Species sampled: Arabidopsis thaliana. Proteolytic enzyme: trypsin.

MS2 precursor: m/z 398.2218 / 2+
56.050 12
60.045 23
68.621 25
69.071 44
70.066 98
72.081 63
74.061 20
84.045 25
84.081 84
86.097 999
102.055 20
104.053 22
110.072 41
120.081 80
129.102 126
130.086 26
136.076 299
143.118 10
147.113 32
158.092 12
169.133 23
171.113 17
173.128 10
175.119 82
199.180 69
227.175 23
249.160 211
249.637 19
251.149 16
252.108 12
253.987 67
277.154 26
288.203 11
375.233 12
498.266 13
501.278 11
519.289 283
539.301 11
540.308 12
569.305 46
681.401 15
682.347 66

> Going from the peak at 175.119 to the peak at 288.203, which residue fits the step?
Here the gap is 113.084, a match for leucine or isoleucine (L/I) with its residue mass of 113.084.

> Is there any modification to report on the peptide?
The answer is no.

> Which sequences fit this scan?
IYGSSIR
Estimated confidence: 0.99

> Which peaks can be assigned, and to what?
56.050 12 n/a
60.045 23 immonium S
68.621 25 n/a
69.071 44 n/a
70.066 98 n/a
72.081 63 n/a
74.061 20 n/a
84.045 25 n/a
84.081 84 n/a
86.097 999 immonium L/I
102.055 20 n/a
104.053 22 n/a
110.072 41 n/a
120.081 80 n/a
129.102 126 n/a
130.086 26 n/a
136.076 299 immonium Y
143.118 10 n/a
147.113 32 n/a
158.092 12 y1-NH3
169.133 23 n/a
171.113 17 n/a
173.128 10 n/a
175.119 82 y1
199.180 69 n/a
227.175 23 n/a
249.160 211 a2
249.637 19 n/a
251.149 16 n/a
252.108 12 n/a
253.987 67 n/a
277.154 26 b2
288.203 11 y2
375.233 12 y3
498.266 13 n/a
501.278 11 y5-H2O
519.289 283 y5
539.301 11 n/a
540.308 12 n/a
569.305 46 n/a
681.401 15 n/a
682.347 66 y6

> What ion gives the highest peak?
The annotation at m/z 86.097 is immonium L/I, which stands for the immonium ion of leucine or isoleucine.

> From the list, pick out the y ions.
y1, y2, y3, y5 and y6.

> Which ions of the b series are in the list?
b2.